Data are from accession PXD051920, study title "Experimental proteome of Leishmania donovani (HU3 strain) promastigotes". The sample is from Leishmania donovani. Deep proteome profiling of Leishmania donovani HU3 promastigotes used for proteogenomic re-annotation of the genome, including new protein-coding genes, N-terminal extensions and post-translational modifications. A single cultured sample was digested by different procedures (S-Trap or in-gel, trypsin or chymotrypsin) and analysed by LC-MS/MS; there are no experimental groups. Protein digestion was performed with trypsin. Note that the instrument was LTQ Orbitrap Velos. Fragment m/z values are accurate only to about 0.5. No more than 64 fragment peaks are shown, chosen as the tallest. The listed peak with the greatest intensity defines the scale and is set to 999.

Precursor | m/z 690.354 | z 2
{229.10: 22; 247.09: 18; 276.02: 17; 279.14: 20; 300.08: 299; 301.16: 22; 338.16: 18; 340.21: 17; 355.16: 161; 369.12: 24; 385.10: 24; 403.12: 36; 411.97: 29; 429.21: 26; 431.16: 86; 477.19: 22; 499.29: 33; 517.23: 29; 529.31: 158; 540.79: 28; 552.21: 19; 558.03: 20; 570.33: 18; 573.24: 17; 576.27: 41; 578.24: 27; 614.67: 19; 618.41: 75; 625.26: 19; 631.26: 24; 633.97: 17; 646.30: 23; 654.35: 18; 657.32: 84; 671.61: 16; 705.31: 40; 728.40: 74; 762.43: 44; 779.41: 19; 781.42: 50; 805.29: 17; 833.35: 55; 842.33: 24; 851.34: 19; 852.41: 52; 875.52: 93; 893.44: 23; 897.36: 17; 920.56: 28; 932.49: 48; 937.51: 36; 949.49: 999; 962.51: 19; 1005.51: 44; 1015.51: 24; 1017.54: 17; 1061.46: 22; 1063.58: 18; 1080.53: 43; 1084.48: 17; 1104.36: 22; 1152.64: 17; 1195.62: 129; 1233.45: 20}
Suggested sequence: AIDMPAYTELQK
Est. probability: 99%
Mods: none | Bonds covered: 7 of 11 | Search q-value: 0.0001
Matched peaks: 949.49 is y8 | 300.08 is b3 | 1195.62 is y10 | 431.16 is b4 | 618.41 is y5 | 852.41 is y7 | 781.42 is y6 | 932.49 is y8-NH3 | 762.43 is b7 | 1080.53 is y9 | 403.12 is a4 | 499.29 is y4-H2O | 517.23 is y4 | 540.79 is y9²⁺